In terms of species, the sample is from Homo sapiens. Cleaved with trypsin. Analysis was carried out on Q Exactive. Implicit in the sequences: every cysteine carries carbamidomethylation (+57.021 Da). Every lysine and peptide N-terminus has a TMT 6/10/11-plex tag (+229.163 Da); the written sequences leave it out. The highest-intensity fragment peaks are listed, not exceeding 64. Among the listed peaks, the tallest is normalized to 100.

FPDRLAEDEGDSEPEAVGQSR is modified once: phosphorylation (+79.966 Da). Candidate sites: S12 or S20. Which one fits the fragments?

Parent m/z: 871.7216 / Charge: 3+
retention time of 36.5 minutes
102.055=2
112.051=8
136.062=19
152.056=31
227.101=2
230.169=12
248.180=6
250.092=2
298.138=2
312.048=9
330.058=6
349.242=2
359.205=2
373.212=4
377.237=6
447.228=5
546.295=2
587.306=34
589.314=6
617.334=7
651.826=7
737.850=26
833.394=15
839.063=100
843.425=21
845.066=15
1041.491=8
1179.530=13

FPDRLAEDEGDS(ph)EPEAVGQSR, modified at S12. The site that agrees with y4 at 447.228, y6 at 617.334 and y8 at 843.425 is S12 and not S20.

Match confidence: 0.99
Annotation: 102.055 imm. E | 227.101 internal EP | 230.169 cleaved tag | 298.138 internal PEA | 349.242 a1 | 373.212 b4²⁺ | 377.237 b1 | 447.228 y4 | 546.295 y5 | 587.306 b8²⁺ | 589.314 b3 | 617.334 y6 | 651.826 b9²⁺ | 737.850 b11²⁺ | 839.063 p-H3PO4³⁺ | 843.425 y8 | 1041.491 y10-H3PO4